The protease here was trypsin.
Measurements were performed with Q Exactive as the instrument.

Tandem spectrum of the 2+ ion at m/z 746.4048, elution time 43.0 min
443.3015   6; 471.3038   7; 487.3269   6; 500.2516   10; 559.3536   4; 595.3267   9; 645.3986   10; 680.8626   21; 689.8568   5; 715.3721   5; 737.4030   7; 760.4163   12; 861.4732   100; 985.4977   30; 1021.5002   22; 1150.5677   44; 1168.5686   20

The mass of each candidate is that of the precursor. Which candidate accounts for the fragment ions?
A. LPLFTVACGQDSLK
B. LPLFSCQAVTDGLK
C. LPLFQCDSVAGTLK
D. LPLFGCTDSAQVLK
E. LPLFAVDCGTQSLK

Chosen: D (LPLFGCTDSAQVLK). Matching b and y ions: 4 for A, 4 for B, 4 for C, 8 for D and 4 for E.

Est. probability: 99%
Peak labels: y8 (861.4732) | y11-H2O (1150.5677) | y10 (1021.5002) | y13-H2O²⁺ (680.8626) | y11 (1168.5686) | y7 (760.4163) | y6 (645.3986) | b4 (471.3038) | prec-H2O²⁺ (737.4030) | a4 (443.3015) | y4 (487.3269) | y13²⁺ (689.8568)